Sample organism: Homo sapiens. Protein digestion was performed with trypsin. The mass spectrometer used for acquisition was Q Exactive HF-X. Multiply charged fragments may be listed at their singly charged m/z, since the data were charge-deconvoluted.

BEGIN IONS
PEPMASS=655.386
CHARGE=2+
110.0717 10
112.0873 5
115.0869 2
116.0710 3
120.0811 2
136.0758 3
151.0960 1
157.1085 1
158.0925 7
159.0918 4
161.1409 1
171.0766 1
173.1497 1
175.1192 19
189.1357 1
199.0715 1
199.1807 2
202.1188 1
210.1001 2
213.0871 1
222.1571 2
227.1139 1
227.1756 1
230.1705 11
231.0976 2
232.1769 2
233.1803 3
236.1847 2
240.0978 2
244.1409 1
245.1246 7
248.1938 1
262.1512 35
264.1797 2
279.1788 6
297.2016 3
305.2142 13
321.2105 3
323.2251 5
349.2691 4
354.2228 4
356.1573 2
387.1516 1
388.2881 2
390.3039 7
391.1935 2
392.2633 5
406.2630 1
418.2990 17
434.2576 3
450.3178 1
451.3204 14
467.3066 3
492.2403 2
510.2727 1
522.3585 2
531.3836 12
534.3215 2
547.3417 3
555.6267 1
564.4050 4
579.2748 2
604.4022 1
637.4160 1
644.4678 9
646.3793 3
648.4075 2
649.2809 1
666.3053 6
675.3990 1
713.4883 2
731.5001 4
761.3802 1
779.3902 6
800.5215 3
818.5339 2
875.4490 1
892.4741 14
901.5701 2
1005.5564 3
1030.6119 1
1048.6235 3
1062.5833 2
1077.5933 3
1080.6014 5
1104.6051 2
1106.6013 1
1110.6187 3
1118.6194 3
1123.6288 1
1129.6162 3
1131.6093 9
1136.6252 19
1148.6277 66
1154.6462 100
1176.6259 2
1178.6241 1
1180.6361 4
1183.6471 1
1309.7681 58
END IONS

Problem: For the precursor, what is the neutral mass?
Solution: Mass (neutral) 1308.757 Da, computed as (m/z − 1.00728) × 2.

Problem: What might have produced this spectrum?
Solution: (tmtpro)-ILLSSTESR
Assignment confidence: 0.99
Not ruled out: n/a

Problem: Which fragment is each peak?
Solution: 112.0873 imm R-17, 157.1085 y1-18, 158.0925 y1-17, 175.1192 y1, 244.1409 y2-18, 245.1246 y2-17, 262.1512 y2, 305.2142 cleaved tag, 390.3039 a1, 391.1935 y3, 418.2990 b1, 492.2403 y4, 531.3836 b2, 579.2748 y5, 644.4678 b3, 646.3793 precursor-18^2, 649.2809 y6-17, 666.3053 y6, 713.4883 b4-18, 731.5001 b4, 761.3802 y7-18, 779.3902 y7, 800.5215 b5-18, 818.5339 b5, 875.4490 y8-17, 892.4741 y8, 901.5701 b6-18, 1030.6119 b7-18, 1048.6235 b7, 1309.7681 precursor

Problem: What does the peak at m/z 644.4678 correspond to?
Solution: Ion b3 is the peak at m/z 644.4678: the first 3 residues (ILL), charge 1+.